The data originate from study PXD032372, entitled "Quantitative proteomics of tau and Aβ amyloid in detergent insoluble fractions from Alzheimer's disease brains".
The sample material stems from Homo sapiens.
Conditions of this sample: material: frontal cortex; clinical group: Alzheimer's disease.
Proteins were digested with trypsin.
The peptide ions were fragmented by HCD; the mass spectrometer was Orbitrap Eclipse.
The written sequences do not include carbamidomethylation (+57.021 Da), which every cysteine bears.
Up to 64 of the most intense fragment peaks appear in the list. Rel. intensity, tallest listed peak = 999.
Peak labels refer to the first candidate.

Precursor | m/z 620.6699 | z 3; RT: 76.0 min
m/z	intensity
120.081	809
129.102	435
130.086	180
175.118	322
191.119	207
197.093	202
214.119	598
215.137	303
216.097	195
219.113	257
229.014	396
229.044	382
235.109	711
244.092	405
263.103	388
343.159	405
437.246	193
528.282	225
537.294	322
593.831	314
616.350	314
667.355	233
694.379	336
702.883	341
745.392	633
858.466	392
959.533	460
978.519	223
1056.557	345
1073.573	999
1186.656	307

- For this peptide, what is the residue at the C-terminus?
  R, arginine.

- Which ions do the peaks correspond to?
  y1 175.12, y5 616.35, y6 745.39, y7 858.47, y8 959.53, y9 1073.57, y9^2 537.29, y10 1186.66, y10^2 593.83, y11^2 667.36, y12^2 702.88, b2 214.12, b3 343.16, y4-17 528.28, y9-17 1056.56, y12-17^2 694.38, b2-17 197.09, AF-28 internal 191.12, TL internal 215.14, NT internal 216.10, AF internal 219.11, NE internal 244.09, imm. F 120.08

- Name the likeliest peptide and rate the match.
  VNEIAFINTLEAQNKR 99%

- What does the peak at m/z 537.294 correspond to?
  Ion: y9^2. m/z: 537.294. Corresponds to the last 9 residues (NTLEAQNKR), charge 2+.

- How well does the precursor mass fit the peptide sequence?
  Compared with the calculated m/z (620.6706), the error amounts to -1.2 ppm.